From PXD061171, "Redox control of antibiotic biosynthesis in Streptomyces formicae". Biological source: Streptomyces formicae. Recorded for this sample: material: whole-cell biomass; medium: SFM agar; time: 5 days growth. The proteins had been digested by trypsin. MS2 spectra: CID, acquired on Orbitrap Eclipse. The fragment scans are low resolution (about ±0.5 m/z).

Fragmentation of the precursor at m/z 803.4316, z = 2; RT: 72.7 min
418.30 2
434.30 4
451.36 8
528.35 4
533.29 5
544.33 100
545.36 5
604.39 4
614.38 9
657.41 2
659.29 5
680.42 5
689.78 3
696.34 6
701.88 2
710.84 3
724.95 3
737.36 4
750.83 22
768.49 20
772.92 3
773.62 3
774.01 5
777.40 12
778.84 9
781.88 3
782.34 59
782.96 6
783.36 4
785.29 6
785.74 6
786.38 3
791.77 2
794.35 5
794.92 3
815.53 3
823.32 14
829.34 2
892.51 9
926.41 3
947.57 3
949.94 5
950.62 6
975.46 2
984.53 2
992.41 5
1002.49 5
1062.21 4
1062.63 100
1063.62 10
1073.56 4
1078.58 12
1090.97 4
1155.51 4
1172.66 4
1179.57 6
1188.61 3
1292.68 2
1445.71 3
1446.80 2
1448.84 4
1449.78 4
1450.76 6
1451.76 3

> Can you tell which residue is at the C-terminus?
R, arginine.

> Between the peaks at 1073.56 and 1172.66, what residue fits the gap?
Observed difference: 99.10. Matching residue: valine (V). Residue mass: 99.07.

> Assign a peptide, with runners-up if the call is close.
(+304.21)-EVFGPLDPGGTGR
Confidence: 0.98

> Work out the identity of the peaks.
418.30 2 ?
434.30 4 b1
451.36 8 ?
528.35 4 ?
533.29 5 b2
544.33 100 y6
545.36 5 y6 iso1
604.39 4 ?
614.38 9 ?
657.41 2 ?
659.29 5 y7
680.42 5 b3
689.78 3 ?
696.34 6 ?
701.88 2 ?
710.84 3 ?
724.95 3 ?
737.36 4 b4
750.83 22 ?
768.49 20 ?
772.92 3 ?
773.62 3 ?
774.01 5 ?
777.40 12 ?
778.84 9 ?
781.88 3 ?
782.34 59 ?
782.96 6 ?
783.36 4 ?
785.29 6 ?
785.74 6 ?
786.38 3 ?
791.77 2 ?
794.35 5 ?
794.92 3 ?
815.53 3 ?
823.32 14 ?
829.34 2 ?
892.51 9 ?
926.41 3 y10
947.57 3 b6
949.94 5 ?
950.62 6 ?
975.46 2 ?
984.53 2 ?
992.41 5 ?
1002.49 5 ?
1062.21 4 ?
1062.63 100 b7
1063.62 10 b7 iso1
1073.56 4 y11
1078.58 12 ?
1090.97 4 ?
1155.51 4 y12-NH3
1172.66 4 y12
1179.57 6 ?
1188.61 3 ?
1292.68 2 ?
1445.71 3 ?
1446.80 2 ?
1448.84 4 ?
1449.78 4 ?
1450.76 6 ?
1451.76 3 ?

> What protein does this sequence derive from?
Uridine kinase (KY5_1908c, A0A291Q5Z1), residues 100 to 112.

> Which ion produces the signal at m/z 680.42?
The peak at m/z 680.42 comes from b3, that is, the first 3 residues (EVF), charge 1+.

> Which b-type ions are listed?
b1, b2, b3, b4, b6 and b7.

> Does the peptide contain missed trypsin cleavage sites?
Zero.